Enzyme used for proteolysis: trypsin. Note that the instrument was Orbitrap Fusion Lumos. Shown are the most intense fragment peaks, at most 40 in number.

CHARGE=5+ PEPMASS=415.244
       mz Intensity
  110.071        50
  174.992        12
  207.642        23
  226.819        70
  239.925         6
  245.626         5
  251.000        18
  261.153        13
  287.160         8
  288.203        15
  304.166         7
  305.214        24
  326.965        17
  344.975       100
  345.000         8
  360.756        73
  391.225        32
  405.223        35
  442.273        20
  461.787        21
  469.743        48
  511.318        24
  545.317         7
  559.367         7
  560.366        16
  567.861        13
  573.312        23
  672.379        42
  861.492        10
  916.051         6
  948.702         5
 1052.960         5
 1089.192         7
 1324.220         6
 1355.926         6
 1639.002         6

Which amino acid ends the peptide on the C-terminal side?
K = lysine.

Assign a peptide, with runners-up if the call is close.
[TMTpro]-HMVHELVSN[Deamidated]LRK[TMTpro] [98%]

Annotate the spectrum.
110.071 imm(H) | 287.160 b2++ | 305.214 whole tag | 360.756 y3++ | 405.223 b4++ | 442.273 b1 | 461.787 y5++ | 469.743 b5++ | 511.318 y6++ | 545.317 a2 | 567.861 y7++ | 573.312 b2 | 672.379 b3

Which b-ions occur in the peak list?
b1, b2, b3, b4 and b5.